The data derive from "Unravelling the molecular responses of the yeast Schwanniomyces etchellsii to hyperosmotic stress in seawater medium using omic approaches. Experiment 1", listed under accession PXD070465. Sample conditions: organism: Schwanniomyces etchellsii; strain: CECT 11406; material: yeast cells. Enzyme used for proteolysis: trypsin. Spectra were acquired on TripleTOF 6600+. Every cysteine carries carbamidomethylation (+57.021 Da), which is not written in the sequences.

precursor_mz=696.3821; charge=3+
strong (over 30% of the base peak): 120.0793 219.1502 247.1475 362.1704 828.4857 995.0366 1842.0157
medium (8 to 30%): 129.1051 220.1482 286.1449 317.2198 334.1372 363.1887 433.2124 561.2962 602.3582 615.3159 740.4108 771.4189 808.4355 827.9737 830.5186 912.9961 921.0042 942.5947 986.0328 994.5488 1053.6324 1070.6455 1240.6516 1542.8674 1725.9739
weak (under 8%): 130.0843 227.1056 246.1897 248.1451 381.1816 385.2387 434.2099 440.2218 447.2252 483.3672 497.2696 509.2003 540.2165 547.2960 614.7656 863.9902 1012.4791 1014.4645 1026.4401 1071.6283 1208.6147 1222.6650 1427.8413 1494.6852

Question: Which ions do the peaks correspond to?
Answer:
317.2198: y3
602.3582: y6
942.5947: y9
1070.6455: y10
771.4189: y14++
827.9737: y15++
1725.9739: y16
921.0042: y17++
994.5488: y18++
247.1475: b2
362.1704: b3
433.2124: b4
130.0843: y1-NH3
1053.6324: y10-NH3
986.0328: y18-NH3++
219.1502: a2
334.1372: internal-FDA
447.2252: internal-FDAL
120.0793: Imm-F

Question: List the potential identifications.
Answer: VFDALNDLEQLKVGIDAVK
Confidence in the match: high

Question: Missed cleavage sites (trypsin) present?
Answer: The sequence shows 1: after K12.